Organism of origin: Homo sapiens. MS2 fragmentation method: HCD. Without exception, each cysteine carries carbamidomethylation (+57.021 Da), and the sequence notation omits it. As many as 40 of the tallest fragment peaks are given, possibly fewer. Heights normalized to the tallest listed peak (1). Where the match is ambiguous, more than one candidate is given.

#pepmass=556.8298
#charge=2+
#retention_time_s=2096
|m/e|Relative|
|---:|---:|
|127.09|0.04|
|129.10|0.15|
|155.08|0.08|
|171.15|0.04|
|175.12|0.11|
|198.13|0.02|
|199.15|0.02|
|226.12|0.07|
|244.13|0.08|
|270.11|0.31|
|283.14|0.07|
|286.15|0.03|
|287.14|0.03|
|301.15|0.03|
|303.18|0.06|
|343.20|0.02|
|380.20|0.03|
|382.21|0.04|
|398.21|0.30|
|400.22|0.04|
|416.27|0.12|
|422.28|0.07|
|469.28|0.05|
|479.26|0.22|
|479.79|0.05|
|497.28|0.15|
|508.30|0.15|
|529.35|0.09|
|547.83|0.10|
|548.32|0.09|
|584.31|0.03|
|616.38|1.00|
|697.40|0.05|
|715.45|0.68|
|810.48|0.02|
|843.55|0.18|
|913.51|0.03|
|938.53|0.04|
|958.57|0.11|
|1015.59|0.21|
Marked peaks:
- 127.09: a2
- 155.08: b2
- 175.12: y1
- 244.13: int DK
- 270.11: b3
- 286.15: y2-NH3
- 301.15: int GDK
- 303.18: y2
- 343.20: int DKV
- 380.20: b4-H2O
- 398.21: b4
- 400.22: int GDKV
- 416.27: y3
- 422.28: y7^2+
- 469.28: a5
- 479.26: b5-H2O
- 479.79: y8^2+
- 497.28: b5
- 508.30: y9^2+
- 529.35: y4
- 547.83: precursor-H2O^2+
- 548.32: precursor-NH3^2+
- 584.31: b6
- 616.38: y5
- 697.40: b7
- 715.45: y6
- 810.48: b8
- 843.55: y7
- 938.53: b9
- 958.57: y8
- 1015.59: y9
Proposed sequence: PGDKVSILQR
Chance of being right: 99%
Calculated mass: 1111.6350 Da
Precursor error: +9.1 ppm
Order not fixed by the main ion series: none